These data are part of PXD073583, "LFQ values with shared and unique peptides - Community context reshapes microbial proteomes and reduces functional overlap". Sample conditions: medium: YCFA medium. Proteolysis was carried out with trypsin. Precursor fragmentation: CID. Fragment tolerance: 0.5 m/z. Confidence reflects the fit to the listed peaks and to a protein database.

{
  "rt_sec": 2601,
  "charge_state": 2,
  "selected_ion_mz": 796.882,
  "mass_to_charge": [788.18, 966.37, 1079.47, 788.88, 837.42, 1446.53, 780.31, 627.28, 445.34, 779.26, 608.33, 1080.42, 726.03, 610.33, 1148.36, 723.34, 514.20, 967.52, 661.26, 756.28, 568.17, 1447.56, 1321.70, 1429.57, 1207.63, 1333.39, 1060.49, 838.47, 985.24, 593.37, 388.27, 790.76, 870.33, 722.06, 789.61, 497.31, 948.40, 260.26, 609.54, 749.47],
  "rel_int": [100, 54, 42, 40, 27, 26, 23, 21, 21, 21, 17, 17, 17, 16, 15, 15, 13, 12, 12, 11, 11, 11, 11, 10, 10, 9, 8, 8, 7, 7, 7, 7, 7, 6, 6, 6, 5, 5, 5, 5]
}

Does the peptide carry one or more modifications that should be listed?
No.

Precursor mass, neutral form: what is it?
Mass (neutral) 1591.749 Da, computed as (m/z − 1.00728) × 2.

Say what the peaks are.
y2 (260.26); y4 (388.27); y5 (445.34); b5-NH3 (497.31); b5 (514.20); y6 (608.33); b6-NH3 (610.33); b6 (627.28); y12++ (661.26); y7 (723.34); y13++ (726.03); b7 (756.28); p-H2O++ (788.18); y8 (837.42); y8 M+1 (838.47); b8 (870.33); y9-H2O (948.40); y9 (966.37); y9 M+1 (967.52); y10 (1079.47); y10 M+1 (1080.42); b10 (1148.36); y11 (1207.63); y12 (1321.70); b13 (1333.39); b14-NH3 (1429.57); b14 (1446.53); b14 M+1 (1447.56)

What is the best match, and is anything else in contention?
  AAENQLENDYGGALK: 99%

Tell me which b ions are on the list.
b5, b6, b7, b8, b10, b13 and b14.

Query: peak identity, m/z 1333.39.
m/z 1333.39 corresponds to b13, i.e. the first 13 residues (AAENQLENDYGGA), charge 1+.

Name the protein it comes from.
DNA helicase-2 / ATP-dependent DNA helicase PcrA (SAMN02745229_01628, A0A1M5YNK4, Butyrivibrio fibrisolvens), residues 397 to 411.